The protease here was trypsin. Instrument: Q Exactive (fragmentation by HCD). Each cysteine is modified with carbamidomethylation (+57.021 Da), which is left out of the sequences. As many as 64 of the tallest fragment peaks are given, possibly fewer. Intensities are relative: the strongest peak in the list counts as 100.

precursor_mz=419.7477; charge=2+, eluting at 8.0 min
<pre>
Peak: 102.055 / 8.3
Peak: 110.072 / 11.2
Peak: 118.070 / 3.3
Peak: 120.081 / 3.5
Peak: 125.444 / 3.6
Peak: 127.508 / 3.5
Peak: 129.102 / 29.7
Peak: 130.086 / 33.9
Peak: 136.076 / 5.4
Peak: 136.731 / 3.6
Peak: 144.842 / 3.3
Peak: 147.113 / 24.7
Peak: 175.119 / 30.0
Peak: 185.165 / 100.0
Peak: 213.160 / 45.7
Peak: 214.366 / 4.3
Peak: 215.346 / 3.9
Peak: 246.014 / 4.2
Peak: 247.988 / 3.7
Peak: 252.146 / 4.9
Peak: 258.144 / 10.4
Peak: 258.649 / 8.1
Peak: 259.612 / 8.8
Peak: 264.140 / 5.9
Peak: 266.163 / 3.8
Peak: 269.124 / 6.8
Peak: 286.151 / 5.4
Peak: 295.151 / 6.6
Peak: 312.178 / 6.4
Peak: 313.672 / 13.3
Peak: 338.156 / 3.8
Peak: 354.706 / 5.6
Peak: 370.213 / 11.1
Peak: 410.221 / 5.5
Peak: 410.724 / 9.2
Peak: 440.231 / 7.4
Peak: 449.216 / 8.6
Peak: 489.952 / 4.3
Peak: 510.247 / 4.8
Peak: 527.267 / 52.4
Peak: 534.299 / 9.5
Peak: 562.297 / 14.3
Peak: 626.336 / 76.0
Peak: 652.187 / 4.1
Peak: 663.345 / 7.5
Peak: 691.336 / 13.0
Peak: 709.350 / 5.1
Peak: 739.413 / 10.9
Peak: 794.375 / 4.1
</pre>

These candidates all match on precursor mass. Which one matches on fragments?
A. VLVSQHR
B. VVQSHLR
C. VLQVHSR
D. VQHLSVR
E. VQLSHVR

Choice A, VLVSQHR. How many b and y ions does each candidate match? 10 for A, 3 for B, 6 for C, 3 for D and 3 for E.

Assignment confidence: 99%
Ions assigned: 110.072 = imm. H, 175.119 = y1+, 185.165 = a2+, 213.160 = b2+, 264.140 = y4++, 295.151 = y2-NH3+, 312.178 = y2+, 313.672 = y5++, 370.213 = y6++, 440.231 = y3+, 510.247 = y4-NH3+, 527.267 = y4+, 626.336 = y5+, 739.413 = y6+